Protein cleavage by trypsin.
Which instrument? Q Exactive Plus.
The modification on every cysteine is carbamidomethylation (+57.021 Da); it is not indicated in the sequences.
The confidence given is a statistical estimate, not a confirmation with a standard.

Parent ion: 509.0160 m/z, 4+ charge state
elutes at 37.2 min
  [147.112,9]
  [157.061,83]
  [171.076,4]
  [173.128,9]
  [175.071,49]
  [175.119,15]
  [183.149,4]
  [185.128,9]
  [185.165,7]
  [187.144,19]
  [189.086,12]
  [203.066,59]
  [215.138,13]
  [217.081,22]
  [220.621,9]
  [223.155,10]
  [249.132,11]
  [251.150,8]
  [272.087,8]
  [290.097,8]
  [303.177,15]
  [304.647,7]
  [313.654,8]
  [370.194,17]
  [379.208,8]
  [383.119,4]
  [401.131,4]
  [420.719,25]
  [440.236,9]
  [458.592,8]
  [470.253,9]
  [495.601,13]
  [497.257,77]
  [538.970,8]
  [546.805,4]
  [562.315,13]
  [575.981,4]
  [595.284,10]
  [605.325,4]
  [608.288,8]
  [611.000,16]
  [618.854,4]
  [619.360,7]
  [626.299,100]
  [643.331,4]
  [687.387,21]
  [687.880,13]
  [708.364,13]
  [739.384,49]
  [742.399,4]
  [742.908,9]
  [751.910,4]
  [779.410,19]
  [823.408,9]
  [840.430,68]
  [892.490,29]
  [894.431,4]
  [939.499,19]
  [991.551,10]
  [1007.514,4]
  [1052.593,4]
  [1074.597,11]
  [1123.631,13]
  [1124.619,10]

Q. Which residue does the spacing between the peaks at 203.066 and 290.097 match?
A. The residue matching the gap of 87.031 is serine (S), residue mass 87.032.

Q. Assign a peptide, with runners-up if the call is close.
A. SDSEIQHIALVTLEGHQR
Certainty: confident

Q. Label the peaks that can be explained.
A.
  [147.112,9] none
  [157.061,83] none
  [171.076,4] none
  [173.128,9] none
  [175.071,49] a2
  [175.119,15] y1
  [183.149,4] none
  [185.128,9] internal IA
  [185.165,7] none
  [187.144,19] internal TL-CO
  [189.086,12] internal SE-CO
  [203.066,59] b2
  [215.138,13] internal TL
  [217.081,22] internal SE
  [220.621,9] y3++
  [223.155,10] internal HI-CO
  [249.132,11] y4++
  [251.150,8] internal HI
  [272.087,8] b3-H2O
  [290.097,8] b3
  [303.177,15] y2
  [304.647,7] y5-H2O++
  [313.654,8] y5++
  [370.194,17] y6++
  [379.208,8] internal IQH
  [383.119,4] none
  [401.131,4] b4-H2O
  [420.719,25] y7++
  [440.236,9] y3
  [458.592,8] y12+++
  [470.253,9] y8++
  [495.601,13] none
  [497.257,77] y4
  [538.970,8] y14+++
  [546.805,4] none
  [562.315,13] y10++
  [575.981,4] none
  [595.284,10] none
  [605.325,4] none
  [608.288,8] y5-H2O
  [611.000,16] y16+++
  [618.854,4] y11++
  [619.360,7] none
  [626.299,100] y5
  [643.331,4] none
  [687.387,21] y12++
  [687.880,13] none
  [708.364,13] none
  [739.384,49] y6
  [742.399,4] none
  [742.908,9] y13-NH3++
  [751.910,4] none
  [779.410,19] none
  [823.408,9] y7-NH3
  [840.430,68] y7
  [892.490,29] none
  [894.431,4] none
  [939.499,19] y8
  [991.551,10] none
  [1007.514,4] none
  [1052.593,4] y9
  [1074.597,11] none
  [1123.631,13] none
  [1124.619,10] none

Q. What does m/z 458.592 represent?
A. The signal at m/z 458.592 corresponds to y12+++, namely the last 12 residues (HIALVTLEGHQR), charge 3+.

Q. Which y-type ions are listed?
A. y1, y2, y3, y4, y5, y6, y7, y8, y9, y10, y11, y12, y14 and y16.

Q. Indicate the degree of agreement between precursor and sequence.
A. The calculated value is m/z 509.0157, and the resulting error is +0.6 ppm.